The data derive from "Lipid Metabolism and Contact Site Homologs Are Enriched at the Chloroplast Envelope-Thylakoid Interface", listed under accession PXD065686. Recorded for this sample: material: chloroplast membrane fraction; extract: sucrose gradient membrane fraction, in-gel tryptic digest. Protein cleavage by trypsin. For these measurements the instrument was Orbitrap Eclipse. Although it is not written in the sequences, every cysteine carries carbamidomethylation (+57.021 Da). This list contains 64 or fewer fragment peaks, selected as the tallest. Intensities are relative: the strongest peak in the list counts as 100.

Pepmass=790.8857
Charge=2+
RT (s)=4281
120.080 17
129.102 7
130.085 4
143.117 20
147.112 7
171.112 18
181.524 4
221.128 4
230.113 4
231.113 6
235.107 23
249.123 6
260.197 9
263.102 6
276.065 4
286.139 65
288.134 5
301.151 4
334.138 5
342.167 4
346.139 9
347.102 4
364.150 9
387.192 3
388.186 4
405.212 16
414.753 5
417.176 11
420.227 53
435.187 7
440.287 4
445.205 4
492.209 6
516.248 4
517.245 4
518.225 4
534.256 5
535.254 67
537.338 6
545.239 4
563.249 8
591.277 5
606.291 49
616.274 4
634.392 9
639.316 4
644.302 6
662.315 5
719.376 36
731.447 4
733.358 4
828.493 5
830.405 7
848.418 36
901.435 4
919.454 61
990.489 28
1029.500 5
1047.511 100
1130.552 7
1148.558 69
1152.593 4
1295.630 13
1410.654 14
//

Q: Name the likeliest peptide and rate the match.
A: {"VADFTGAAELAN[Deamidated]CLK": 0.99}

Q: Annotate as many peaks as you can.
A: immonium F (120.08); y1-H2O (129.10); y1-NH3 (130.09); a2 (143.12); y1 (147.11); b2 (171.11); int(FT-CO) (221.13); int(TGA) (230.11); int(FT-H2O) (231.11); int(DF-CO) (235.11); int(FT) (249.12); y2 (260.20); int(DF) (263.10); int(N[Deamidated]C) (276.07); b3 (286.14); int(TGAA) (301.15); int(ADF) (334.14); int(DFT-H2O) (346.14); int(AN[Deamidated]C) (347.10); int(DFT) (364.15); y3 (420.23); int(ADFT) (435.19); b5-H2O (516.25); y4-H2O (517.25); y4-NH3 (518.23); b5 (534.26); y4 (535.25); b6 (591.28); y5 (606.29); y12-H2O++ (639.32); b7-H2O (644.30); b7 (662.32); y6 (719.38); b8 (733.36); y7-H2O (830.41); y7 (848.42); y8 (919.45); y9 (990.49); y10-H2O (1029.50); y10 (1047.51); y11-H2O (1130.55); y11 (1148.56); y12 (1295.63); y13 (1410.65)

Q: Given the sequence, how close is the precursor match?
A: The calculated m/z is 790.8849, so the error is +1.0 ppm.

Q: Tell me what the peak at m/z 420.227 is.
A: What appears at m/z 420.227 is y3, namely the last 3 residues (CLK), charge 1+.

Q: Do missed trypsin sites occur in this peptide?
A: None present.

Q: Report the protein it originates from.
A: malate dehydrogenase (nemdh, O81609, Pisum sativum), residues 132 to 146; number of other genes with the same peptide: 1.